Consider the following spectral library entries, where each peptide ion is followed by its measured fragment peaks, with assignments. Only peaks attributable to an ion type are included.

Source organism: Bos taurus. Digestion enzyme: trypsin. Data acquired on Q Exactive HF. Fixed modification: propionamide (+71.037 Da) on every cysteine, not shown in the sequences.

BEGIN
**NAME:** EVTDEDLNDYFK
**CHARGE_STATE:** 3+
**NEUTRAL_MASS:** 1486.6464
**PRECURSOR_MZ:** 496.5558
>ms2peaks
120.081 <819> <F immonium>
129.103 <590> <y1-H2O>
136.076 <590> <Y immonium>
147.113 <865> <y1>
201.123 <550> <a2>
211.107 <253> <b2-H2O>
217.083 <589> <internal TD>
229.117 <328> <b2>
294.181 <710> <y2>
457.244 <455> <y3>
461.150 <287> <internal TDED>
572.270 <500> <y4>
669.291 <537> <y5-NH3>
686.312 <1000> <y5>
END
Estimated confidence: 99%

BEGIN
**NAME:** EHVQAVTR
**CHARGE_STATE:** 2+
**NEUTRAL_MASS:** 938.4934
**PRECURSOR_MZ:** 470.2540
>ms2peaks
72.081 <207> <V immonium>
84.045 <245> <E-H2O immonium>
101.071 <137> <Q immonium>
110.071 <172> <H immonium>
175.119 <252> <y1>
249.099 <1000> <b2-H2O>
267.109 <841> <b2>
348.165 <231> <b3-H2O>
366.180 <231> <b3>
405.731 <465> <y7++>
446.271 <297> <y4>
461.247 <206> <precursor-H2O++>
574.336 <738> <y5>
673.398 <723> <y6>
END
Estimated confidence: 99%